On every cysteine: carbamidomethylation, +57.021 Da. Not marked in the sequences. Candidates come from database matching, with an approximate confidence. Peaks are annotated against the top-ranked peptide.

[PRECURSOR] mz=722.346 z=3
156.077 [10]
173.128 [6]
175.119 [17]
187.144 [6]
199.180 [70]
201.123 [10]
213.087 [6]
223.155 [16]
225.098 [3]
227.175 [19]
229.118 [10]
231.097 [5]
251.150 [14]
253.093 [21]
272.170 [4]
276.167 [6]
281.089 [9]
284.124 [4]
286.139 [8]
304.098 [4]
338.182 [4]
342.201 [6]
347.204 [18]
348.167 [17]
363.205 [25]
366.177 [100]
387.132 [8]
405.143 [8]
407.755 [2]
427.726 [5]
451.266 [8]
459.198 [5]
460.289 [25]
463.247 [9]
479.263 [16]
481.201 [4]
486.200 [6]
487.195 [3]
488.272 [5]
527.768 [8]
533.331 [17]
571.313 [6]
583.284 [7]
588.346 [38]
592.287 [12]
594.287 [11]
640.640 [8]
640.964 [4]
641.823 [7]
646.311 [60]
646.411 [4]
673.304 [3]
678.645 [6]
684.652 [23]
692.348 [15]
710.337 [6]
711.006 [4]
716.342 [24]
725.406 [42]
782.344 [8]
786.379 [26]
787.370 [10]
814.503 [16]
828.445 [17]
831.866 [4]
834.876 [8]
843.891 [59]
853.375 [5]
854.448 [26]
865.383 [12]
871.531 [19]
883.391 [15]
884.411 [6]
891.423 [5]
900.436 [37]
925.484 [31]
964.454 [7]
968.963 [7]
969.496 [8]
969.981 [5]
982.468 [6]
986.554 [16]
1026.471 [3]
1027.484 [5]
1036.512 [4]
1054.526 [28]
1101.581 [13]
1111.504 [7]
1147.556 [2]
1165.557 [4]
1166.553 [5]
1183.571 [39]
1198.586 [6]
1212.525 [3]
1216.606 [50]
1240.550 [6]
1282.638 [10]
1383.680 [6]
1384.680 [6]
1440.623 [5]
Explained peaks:
175.119	y(1) +R
276.167	y(2) +T
347.204	y(3) +A
460.289	y(4) +L
588.346	y(5) +Q
725.406	y(6) +H
363.205	y(6)++
854.448	y(7) +E
427.726	y(7)++
925.484	y(8) +A
463.247	y(8)++
1054.526	y(9) +E
527.768	y(9)++
1183.571	y(10) +E
592.287	y(10)++
1282.638	y(11) +V
641.823	y(11)++
1383.680	y(12) +T
692.348	y(12)++
786.379	y(14)++ +GM
843.891	y(15)++ +D
900.436	y(16)++ +I
968.963	y(17)++ +H
646.311	y(17)+++
1026.471	y(18)++ +D
684.652	y(18)+++
229.118	b(2) +ID
366.177	b(3) +H
479.263	b(4) +I
594.287	b(5) +D
782.344	b(7) +GM
883.391	b(8) +T
982.468	b(9) +V
1111.504	b(10) +E
1240.550	b(11) +E
1440.623	b(13) +AE
853.375	b(15)++ +HQ
1036.512	y(9)-H2O
1165.557	y(10)-H2O
1166.553	y(10)-NH3
583.284	y(10)-H2O++
891.423	y(16)-H2O++
348.167	b(3)-H2O
865.383	b(8)-H2O
964.454	b(9)-H2O
201.123	a(2)
338.182	a(3)
451.266	a(4)
716.342	precursor-H2O+++
223.155	internal HI-CO
225.098	internal DH-CO
251.150	internal HI
253.093	internal DH
286.139	internal IDG
304.098	internal DGM
405.143	internal DGMT
481.201	internal DHID
1384.680	y(12) isotope
Match: IDHIDGMTVEEAEHQLATR, very high
Calculated mass: 2164.0219 Da
Bonds covered: 17 of 18
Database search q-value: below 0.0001

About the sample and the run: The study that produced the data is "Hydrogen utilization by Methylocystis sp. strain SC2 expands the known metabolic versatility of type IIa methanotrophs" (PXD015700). The biological material was derived from Methylocystis hydrogenophila. Recorded for this sample: strain: SC2; material: cells. Proteolysis: trypsin. Analysis was carried out on Q Exactive.